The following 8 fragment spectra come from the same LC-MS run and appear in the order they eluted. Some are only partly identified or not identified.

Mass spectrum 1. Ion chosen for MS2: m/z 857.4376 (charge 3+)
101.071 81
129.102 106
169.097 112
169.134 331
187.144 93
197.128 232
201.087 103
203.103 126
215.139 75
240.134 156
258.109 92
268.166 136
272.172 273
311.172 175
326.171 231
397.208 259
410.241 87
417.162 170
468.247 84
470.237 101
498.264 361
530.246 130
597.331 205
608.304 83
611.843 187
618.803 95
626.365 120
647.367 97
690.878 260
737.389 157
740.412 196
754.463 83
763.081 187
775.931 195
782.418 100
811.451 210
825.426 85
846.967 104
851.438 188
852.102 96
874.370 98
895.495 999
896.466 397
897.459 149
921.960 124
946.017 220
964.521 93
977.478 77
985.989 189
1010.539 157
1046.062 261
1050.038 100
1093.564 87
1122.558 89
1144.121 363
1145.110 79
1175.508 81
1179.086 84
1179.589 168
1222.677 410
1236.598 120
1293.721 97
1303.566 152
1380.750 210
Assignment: AVRPTEQNPEGGIQEINGPIHISN
P(correct): 90%
Not ruled out: nothing close
Annotated peaks:
101.071 81 Imm-Q
129.102 106 ?
169.097 112 ?
169.134 331 ?
187.144 93 ?
197.128 232 ?
201.087 103 ?
203.103 126 ?
215.139 75 ?
240.134 156 ?
258.109 92 ?
268.166 136 ?
272.172 273 ?
311.172 175 ?
326.171 231 ?
397.208 259 ?
410.241 87 ?
417.162 170 ?
468.247 84 ?
470.237 101 y4
498.264 361 ?
530.246 130 ?
597.331 205 ?
608.304 83 ?
611.843 187 ?
618.803 95 b12^2+
626.365 120 ?
647.367 97 ?
690.878 260 ?
737.389 157 y7
740.412 196 ?
754.463 83 ?
763.081 187 ?
775.931 195 ?
782.418 100 b7
811.451 210 ?
825.426 85 ?
846.967 104 ?
851.438 188 y8
852.102 96 ?
874.370 98 ?
895.495 999 ?
896.466 397 b8
897.459 149 ?
921.960 124 ?
946.017 220 ?
964.521 93 y9
977.478 77 ?
985.989 189 b19-17^2+
1010.539 157 ?
1046.062 261 ?
1050.038 100 ?
1093.564 87 y10
1122.558 89 b10
1144.121 363 ?
1145.110 79 ?
1175.508 81 ?
1179.086 84 ?
1179.589 168 ?
1222.677 410 ?
1236.598 120 b12
1293.721 97 ?
1303.566 152 ?
1380.750 210 ?

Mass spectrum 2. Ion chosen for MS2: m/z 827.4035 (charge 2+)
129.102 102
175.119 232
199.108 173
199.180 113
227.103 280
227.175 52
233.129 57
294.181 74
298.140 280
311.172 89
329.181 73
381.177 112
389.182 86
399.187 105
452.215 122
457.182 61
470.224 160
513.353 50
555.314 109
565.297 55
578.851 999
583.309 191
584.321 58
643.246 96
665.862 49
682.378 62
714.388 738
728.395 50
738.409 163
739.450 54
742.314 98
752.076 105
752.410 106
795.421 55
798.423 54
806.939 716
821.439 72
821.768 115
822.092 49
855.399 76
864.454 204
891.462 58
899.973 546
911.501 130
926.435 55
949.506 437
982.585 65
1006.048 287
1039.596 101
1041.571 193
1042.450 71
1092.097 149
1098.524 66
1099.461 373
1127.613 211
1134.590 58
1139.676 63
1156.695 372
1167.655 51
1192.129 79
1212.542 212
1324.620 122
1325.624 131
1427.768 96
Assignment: GASIILGGSNFGC[Propionamide]GSSR
P(correct): 35%
Not ruled out: nothing close
Annotated peaks:
129.102 102 ?
175.119 232 y1
199.108 173 ?
199.180 113 ?
227.103 280 ?
227.175 52 ?
233.129 57 ?
294.181 74 ?
298.140 280 ?
311.172 89 b4-18
329.181 73 b4
381.177 112 ?
389.182 86 y4-17
399.187 105 ?
452.215 122 ?
457.182 61 ?
470.224 160 ?
513.353 50 ?
555.314 109 ?
565.297 55 ?
578.851 999 ?
583.309 191 ?
584.321 58 ?
643.246 96 ?
665.862 49 ?
682.378 62 ?
714.388 738 ?
728.395 50 ?
738.409 163 b9-18
739.450 54 ?
742.314 98 ?
752.076 105 ?
752.410 106 ?
795.421 55 ?
798.423 54 ?
806.939 716 ?
821.439 72 ?
821.768 115 ?
822.092 49 ?
855.399 76 ?
864.454 204 ?
891.462 58 ?
899.973 546 ?
911.501 130 ?
926.435 55 ?
949.506 437 ?
982.585 65 ?
1006.048 287 ?
1039.596 101 ?
1041.571 193 ?
1042.450 71 y10
1092.097 149 ?
1098.524 66 ?
1099.461 373 y11
1127.613 211 ?
1134.590 58 ?
1139.676 63 ?
1156.695 372 ?
1167.655 51 ?
1192.129 79 ?
1212.542 212 y12
1324.620 122 ?
1325.624 131 y13
1427.768 96 ?

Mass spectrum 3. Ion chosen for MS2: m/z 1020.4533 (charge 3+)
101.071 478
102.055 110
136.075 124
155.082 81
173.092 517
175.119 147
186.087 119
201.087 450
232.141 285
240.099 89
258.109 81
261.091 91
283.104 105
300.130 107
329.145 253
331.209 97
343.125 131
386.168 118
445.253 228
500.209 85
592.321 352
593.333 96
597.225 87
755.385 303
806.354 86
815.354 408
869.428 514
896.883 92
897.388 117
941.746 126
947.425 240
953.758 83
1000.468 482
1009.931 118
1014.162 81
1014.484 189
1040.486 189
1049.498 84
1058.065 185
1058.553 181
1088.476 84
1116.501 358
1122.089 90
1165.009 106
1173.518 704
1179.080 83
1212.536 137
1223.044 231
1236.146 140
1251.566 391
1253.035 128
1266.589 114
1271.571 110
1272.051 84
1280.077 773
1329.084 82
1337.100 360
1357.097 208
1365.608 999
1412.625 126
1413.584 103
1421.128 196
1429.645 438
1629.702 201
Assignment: no reliable match

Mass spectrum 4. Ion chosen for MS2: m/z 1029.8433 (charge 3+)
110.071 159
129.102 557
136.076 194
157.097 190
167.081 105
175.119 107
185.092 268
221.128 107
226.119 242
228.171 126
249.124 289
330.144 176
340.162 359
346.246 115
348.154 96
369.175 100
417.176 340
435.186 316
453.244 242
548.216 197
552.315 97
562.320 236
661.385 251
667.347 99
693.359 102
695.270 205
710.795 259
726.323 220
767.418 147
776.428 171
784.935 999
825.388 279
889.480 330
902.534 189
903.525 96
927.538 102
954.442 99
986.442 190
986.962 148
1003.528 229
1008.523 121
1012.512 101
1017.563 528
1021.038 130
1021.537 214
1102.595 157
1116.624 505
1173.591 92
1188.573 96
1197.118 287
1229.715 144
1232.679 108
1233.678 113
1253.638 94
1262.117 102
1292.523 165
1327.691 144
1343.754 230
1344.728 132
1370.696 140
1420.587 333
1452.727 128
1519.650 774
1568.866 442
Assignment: [Delta:H(2)C(2)]-ASYSMEPSHFEQVPQNLVDQIVSEKAK
P(correct): 80%
Not ruled out: nothing close
Annotated peaks:
110.071 159 Imm-H
129.102 557 y1-18
136.076 194 Imm-Y
157.097 190 a2
167.081 105 b2-18
175.119 107 ?
185.092 268 b2
221.128 107 ?
226.119 242 PQ internal
228.171 126 ?
249.124 289 ?
330.144 176 b3-18
340.162 359 PQN internal
346.246 115 y3
348.154 96 b3
369.175 100 ?
417.176 340 b4-18
435.186 316 b4
453.244 242 QVPQ internal
548.216 197 b5-18
552.315 97 PQNLV internal
562.320 236 y5
661.385 251 y6
667.347 99 ?
693.359 102 ?
695.270 205 b6
710.795 259 b12^2+
726.323 220 PSHFEQ internal
767.418 147 ?
776.428 171 y14-17^2+
784.935 999 y14^2+
825.388 279 ?
889.480 330 ?
902.534 189 y8
903.525 96 ?
927.538 102 ?
954.442 99 ?
986.442 190 b17^2+
986.962 148 ?
1003.528 229 ?
1008.523 121 ?
1012.512 101 ?
1017.563 528 y9
1021.038 130 ?
1021.537 214 ?
1102.595 157 ?
1116.624 505 y10
1173.591 92 ?
1188.573 96 ?
1197.118 287 y21^2+
1229.715 144 y11
1232.679 108 ?
1233.678 113 ?
1253.638 94 ?
1262.117 102 ?
1292.523 165 b11
1327.691 144 ?
1343.754 230 y12
1344.728 132 ?
1370.696 140 y24^2+
1420.587 333 b12
1452.727 128 ?
1519.650 774 b13
1568.866 442 y14

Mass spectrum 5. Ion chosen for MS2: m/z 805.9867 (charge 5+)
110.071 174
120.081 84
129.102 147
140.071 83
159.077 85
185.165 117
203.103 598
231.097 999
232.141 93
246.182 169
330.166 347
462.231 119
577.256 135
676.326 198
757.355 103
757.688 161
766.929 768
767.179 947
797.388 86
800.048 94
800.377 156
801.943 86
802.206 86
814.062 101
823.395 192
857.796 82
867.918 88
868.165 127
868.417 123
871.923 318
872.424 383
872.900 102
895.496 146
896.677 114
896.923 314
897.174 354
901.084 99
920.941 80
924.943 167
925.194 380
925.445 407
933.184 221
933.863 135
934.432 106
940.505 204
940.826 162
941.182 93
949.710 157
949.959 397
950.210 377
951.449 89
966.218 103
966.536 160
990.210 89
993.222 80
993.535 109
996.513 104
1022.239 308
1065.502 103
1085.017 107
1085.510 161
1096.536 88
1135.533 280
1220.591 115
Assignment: TEVIDGVEHFVVSC[Propionamide]GITSDSHPFFTGKNQFVDTEGR
P(correct): 30%
Not ruled out: nothing close
Annotated peaks:
110.071 174 Imm-H
120.081 84 Imm-F
129.102 147 ?
140.071 83 ?
159.077 85 ?
185.165 117 ?
203.103 598 a2
231.097 999 b2
232.141 93 y2
246.182 169 ?
330.166 347 b3
462.231 119 y4
577.256 135 y5
676.326 198 y6
757.355 103 y20^3+
757.688 161 y20^3+ iso1
766.929 768 ?
767.179 947 ?
797.388 86 ?
800.048 94 ?
800.377 156 ?
801.943 86 ?
802.206 86 ?
814.062 101 y22^3+
823.395 192 y7
857.796 82 ?
867.918 88 ?
868.165 127 ?
868.417 123 ?
871.923 318 y15^2+
872.424 383 y15^2+ iso1
872.900 102 ?
895.496 146 ?
896.677 114 ?
896.923 314 ?
897.174 354 ?
901.084 99 y24^3+
920.941 80 ?
924.943 167 ?
925.194 380 ?
925.445 407 ?
933.184 221 ?
933.863 135 ?
934.432 106 y8-17
940.505 204 ?
940.826 162 ?
941.182 93 ?
949.710 157 ?
949.959 397 ?
950.210 377 ?
951.449 89 y8
966.218 103 ?
966.536 160 ?
990.210 89 ?
993.222 80 ?
993.535 109 ?
996.513 104 ?
1022.239 308 ?
1065.502 103 y9
1085.017 107 y19^2+
1085.510 161 y19^2+ iso1
1096.536 88 ?
1135.533 280 y20^2+
1220.591 115 y22^2+

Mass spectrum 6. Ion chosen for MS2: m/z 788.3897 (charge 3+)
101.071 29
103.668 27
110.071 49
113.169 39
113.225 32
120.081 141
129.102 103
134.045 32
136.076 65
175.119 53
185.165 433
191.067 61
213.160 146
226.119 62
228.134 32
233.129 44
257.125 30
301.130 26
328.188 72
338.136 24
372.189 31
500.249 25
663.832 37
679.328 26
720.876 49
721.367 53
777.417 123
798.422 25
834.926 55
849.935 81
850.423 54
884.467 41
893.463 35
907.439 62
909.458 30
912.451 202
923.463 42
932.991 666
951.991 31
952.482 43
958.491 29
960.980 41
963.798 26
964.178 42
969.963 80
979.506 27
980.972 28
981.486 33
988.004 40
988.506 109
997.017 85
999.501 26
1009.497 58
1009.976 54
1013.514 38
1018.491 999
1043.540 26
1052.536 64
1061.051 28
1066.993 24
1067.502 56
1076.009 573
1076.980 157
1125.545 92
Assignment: LVDPDC[Propionamide]QLVRTARDLGVCFGD
P(correct): 30%
Not ruled out: nothing close
Annotated peaks:
101.071 29 Imm-Q
103.668 27 ?
110.071 49 ?
113.169 39 ?
113.225 32 ?
120.081 141 Imm-F
129.102 103 ?
134.045 32 y1
136.076 65 ?
175.119 53 ?
185.165 433 a2
191.067 61 y2
213.160 146 b2
226.119 62 ?
228.134 32 ?
233.129 44 ?
257.125 30 ?
301.130 26 ?
328.188 72 b3
338.136 24 y3
372.189 31 ?
500.249 25 ?
663.832 37 ?
679.328 26 y18^3+
720.876 49 ?
721.367 53 ?
777.417 123 ?
798.422 25 ?
834.926 55 ?
849.935 81 ?
850.423 54 ?
884.467 41 ?
893.463 35 ?
907.439 62 ?
909.458 30 ?
912.451 202 y16^2+
923.463 42 ?
932.991 666 ?
951.991 31 ?
952.482 43 ?
958.491 29 ?
960.980 41 ?
963.798 26 ?
964.178 42 ?
969.963 80 y17^2+
979.506 27 ?
980.972 28 ?
981.486 33 ?
988.004 40 ?
988.506 109 ?
997.017 85 ?
999.501 26 ?
1009.497 58 ?
1009.976 54 y18-17^2+
1013.514 38 b18^2+
1018.491 999 y18^2+
1043.540 26 ?
1052.536 64 ?
1061.051 28 ?
1066.993 24 y19-18^2+
1067.502 56 y19-17^2+
1076.009 573 y19^2+
1076.980 157 ?
1125.545 92 y20^2+

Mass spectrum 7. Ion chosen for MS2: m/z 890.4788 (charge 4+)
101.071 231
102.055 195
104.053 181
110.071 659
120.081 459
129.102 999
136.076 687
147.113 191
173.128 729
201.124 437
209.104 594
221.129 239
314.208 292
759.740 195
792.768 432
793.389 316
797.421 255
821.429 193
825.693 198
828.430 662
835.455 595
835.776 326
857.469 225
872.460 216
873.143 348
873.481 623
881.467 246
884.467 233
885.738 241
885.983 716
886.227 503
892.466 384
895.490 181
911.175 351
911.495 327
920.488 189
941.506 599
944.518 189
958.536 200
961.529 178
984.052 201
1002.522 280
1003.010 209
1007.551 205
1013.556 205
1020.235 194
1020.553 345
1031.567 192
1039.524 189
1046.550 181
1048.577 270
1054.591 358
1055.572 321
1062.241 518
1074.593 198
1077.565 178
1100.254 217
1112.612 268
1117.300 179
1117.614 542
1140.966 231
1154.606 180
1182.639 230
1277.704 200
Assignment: HAEEALAAVLESIKEGVQESGKVQIIGFGTFATK isolated at M+1
P(correct): 90%
Not ruled out: nothing close
Annotated peaks:
101.071 231 Imm-Q
102.055 195 Imm-E
104.053 181 ?
110.071 659 Imm-H
120.081 459 Imm-F
129.102 999 y1-18
136.076 687 ?
147.113 191 y1
173.128 729 ?
201.124 437 ?
209.104 594 b2
221.129 239 ?
314.208 292 ?
759.740 195 b22^3+
792.768 432 b23^3+
793.389 316 b8
797.421 255 ?
821.429 193 ?
825.693 198 ?
828.430 662 y8
835.455 595 b24^3+
835.776 326 ?
857.469 225 ?
872.460 216 ?
873.143 348 b25^3+
873.481 623 b25^3+ iso1
881.467 246 ?
884.467 233 ?
885.738 241 prec-18^4+
885.983 716 prec-17^4+
886.227 503 prec-17^4+ iso1
892.466 384 b9
895.490 181 ?
911.175 351 ?
911.495 327 ?
920.488 189 ?
941.506 599 y9
944.518 189 ?
958.536 200 ?
961.529 178 ?
984.052 201 y19^2+
1002.522 280 ?
1003.010 209 b19^2+
1007.551 205 y29^3+
1013.556 205 ?
1020.235 194 ?
1020.553 345 ?
1031.567 192 b30^3+
1039.524 189 ?
1046.550 181 b20^2+
1048.577 270 y20^2+
1054.591 358 y10
1055.572 321 ?
1062.241 518 ?
1074.593 198 ?
1077.565 178 ?
1100.254 217 ?
1112.612 268 y21^2+
1117.300 179 ?
1117.614 542 ?
1140.966 231 y33^3+
1154.606 180 ?
1182.639 230 y11
1277.704 200 ?

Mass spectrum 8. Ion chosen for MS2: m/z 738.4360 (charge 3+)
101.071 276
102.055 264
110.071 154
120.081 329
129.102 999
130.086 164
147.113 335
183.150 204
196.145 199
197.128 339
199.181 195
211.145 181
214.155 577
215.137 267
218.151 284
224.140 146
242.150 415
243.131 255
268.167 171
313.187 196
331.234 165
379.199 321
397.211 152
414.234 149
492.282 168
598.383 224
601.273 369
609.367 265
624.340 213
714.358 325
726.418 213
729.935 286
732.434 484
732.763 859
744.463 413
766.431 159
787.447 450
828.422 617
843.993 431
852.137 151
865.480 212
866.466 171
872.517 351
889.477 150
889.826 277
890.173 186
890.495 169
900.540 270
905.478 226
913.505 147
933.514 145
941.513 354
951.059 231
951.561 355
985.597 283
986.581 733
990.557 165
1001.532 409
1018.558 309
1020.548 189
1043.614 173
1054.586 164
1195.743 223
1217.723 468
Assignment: QLATLIDAGLPLLQSLNVLAK, carrying a sodium ion in place of a proton (+21.982 Da) at an undetermined site
P(correct): 90%
Not ruled out: nothing close
Annotated peaks:
101.071 276 a1
102.055 264 ?
110.071 154 ?
120.081 329 ?
129.102 999 y1-18
130.086 164 y1-17
147.113 335 y1
183.150 204 LP-28 internal
196.145 199 ?
197.128 339 TL-18 internal
199.181 195 ?
211.145 181 LP internal
214.155 577 a2
215.137 267 TL internal
218.151 284 y2
224.140 146 b2-18
242.150 415 b2
243.131 255 ?
268.167 171 GLP internal
313.187 196 b3
331.234 165 y3
379.199 321 ?
397.211 152 b4-17
414.234 149 b4
492.282 168 ?
598.383 224 y11^2+
601.273 369 ?
609.367 265 ?
624.340 213 ?
714.358 325 ?
726.418 213 ?
729.935 286 ?
732.434 484 prec-18^3+
732.763 859 prec-17^3+
744.463 413 y7
766.431 159 ?
787.447 450 y15^2+
828.422 617 ?
843.993 431 y16^2+
852.137 151 ?
865.480 212 ?
866.466 171 ?
872.517 351 y8
889.477 150 ?
889.826 277 ?
890.173 186 ?
890.495 169 ?
900.540 270 y17^2+
905.478 226 b9
913.505 147 ?
933.514 145 ?
941.513 354 ?
951.059 231 y18^2+
951.561 355 y18^2+ iso1
985.597 283 y9
986.581 733 y19^2+
990.557 165 a10
1001.532 409 b10-17
1018.558 309 b10
1020.548 189 ?
1043.614 173 ?
1054.586 164 ?
1195.743 223 y11
1217.723 468 ?

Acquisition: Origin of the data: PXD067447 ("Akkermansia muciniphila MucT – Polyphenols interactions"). Biological source: Akkermansia muciniphila ATCC BAA-835. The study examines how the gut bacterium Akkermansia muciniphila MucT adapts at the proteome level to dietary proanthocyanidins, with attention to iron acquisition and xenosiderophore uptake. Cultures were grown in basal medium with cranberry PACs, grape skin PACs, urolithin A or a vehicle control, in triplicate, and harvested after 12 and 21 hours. Experimental condition: strain: MucT (ATCC BAA-835); material: cells; medium: basal medium; treatment: vehicle control; time: 12 h. Digest: trypsin. Fragmentation: HCD; instrument: Orbitrap Exploris 480.